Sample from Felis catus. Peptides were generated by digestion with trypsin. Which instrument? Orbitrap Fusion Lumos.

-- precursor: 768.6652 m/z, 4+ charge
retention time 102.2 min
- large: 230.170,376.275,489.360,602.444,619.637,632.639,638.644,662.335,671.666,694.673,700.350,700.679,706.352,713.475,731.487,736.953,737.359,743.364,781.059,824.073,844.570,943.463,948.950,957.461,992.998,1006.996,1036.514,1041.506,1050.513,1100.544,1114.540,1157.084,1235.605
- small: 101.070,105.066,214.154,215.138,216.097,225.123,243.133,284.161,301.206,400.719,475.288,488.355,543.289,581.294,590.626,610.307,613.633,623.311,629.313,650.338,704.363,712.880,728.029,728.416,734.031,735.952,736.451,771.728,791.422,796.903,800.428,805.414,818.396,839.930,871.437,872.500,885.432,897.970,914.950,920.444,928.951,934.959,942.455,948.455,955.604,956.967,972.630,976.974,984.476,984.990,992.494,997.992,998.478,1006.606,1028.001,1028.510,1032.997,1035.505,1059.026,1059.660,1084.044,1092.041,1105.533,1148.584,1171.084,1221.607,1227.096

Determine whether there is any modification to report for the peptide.
Reportable modification: yes; a TMT 6/10/11-plex tag on the N-terminus, carbamidomethylation on C14 and a TMT 6/10/11-plex tag on K24.

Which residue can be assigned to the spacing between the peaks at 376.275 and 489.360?
The match is leucine or isoleucine (L/I): gap 113.085, residue mass 113.084.

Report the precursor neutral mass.
3070.632 Da, which is the difference m/z − 1.00728 multiplied by 4.

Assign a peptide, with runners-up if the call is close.
- [TMT6plex]-MRPGEERPLEGGAC[Carbamidomethyl]SGVSQLELLK[TMT6plex] (very strong, 99%)

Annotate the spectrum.
y1 +K[TMT6plex]	376.275
y2 +L	489.360
y3 +L	602.444
y4 +E	731.487
y5 +L	844.570
y6 +Q	972.630
y7 +S	1059.660
b5	800.428
b5^2	400.719
b7^2 +ER	543.289
b10^2 +PLE	712.880
b13^2 +GGA	805.414
b14^2 +C[Carbamidomethyl]	885.432
b14^3	590.626
b15^2 +S	928.951
b15^3	619.637
b16^2 +G	957.461
b16^3	638.644
b17^2 +V	1006.996
b17^3	671.666
b18^2 +S	1050.513
b18^3	700.679
b19^2 +Q	1114.540
b19^3	743.364
b20^2 +L	1171.084
b20^3	781.059
b21^2 +E	1235.605
b21^3	824.073
y4-H2O	713.475
y6-NH3	955.604
b10-NH3^2	704.363
b13-NH3^2	796.903
b15-NH3^2	920.444
b16-H2O^2	948.455
b16-NH3^2	948.950
b17-H2O^2	997.992
b17-NH3^2	998.478
b18-H2O^2	1041.506
b19-H2O^2	1105.533
b21-NH3^2	1227.096
int LE-CO	215.138
int SQ	216.097
int LE-H2O	225.123
int LE	243.133
immonium Q	101.070
intact tag	230.170

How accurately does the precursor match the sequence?
Error in ppm: +0.3 (calculated m/z 768.6650).

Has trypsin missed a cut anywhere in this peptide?
The peptide contains none.

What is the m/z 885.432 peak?
The peak at m/z 885.432 is the ion b14^2, which here means the first 14 residues (MRPGEERPLEGGAC), charge 2+.